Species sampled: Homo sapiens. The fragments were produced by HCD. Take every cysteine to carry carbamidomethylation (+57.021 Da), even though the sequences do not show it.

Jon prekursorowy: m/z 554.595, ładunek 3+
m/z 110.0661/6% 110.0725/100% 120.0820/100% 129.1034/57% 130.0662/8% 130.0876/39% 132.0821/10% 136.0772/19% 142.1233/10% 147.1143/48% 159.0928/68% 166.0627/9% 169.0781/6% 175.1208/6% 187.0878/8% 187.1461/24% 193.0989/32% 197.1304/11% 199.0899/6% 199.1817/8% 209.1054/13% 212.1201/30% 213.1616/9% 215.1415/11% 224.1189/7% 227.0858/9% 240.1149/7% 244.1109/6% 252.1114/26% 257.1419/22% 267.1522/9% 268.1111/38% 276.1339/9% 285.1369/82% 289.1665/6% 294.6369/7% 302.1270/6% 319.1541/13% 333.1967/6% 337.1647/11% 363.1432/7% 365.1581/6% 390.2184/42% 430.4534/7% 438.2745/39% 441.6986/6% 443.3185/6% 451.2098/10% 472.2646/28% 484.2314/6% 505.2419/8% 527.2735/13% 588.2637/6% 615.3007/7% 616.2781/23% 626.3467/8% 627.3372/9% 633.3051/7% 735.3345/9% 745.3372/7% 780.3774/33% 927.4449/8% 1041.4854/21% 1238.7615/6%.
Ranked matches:
  FHAQHNFFQDGWK (prob. 99%)
Theoretical neutral mass: 1660.7535 Da; Share of listed intensity explained: 62%; Cleavages seen: 10 of 12; Protein match: Arf-GAP with SH3 domain, ANK repeat and PH domain-containing protein 3 (ASAP3, Q8TDY4); Organism: Homo sapiens; Neutral mass: 1660.763 Da; Order not fixed by the main ion series: F1-H2, A3-Q4
Matched peaks: imm(H) at 110.07; imm(F) at 120.08; y1-H2O at 129.10; y1-NH3 at 130.09; y1 at 147.11; imm(W) at 159.09; int HA at 209.11; int GW at 244.11; int HN at 252.11; a2 at 257.14; b2 at 285.14; y2 at 333.20; int HAQ at 337.16; y3 at 390.22; b7^2 at 441.70; int AQHN at 451.21; b4 at 484.23; y4 at 505.24; y5-H2O at 615.30; y5-NH3 at 616.28; y5 at 633.31; b6 at 735.33; y6 at 780.38; y7 at 927.44; y8 at 1041.49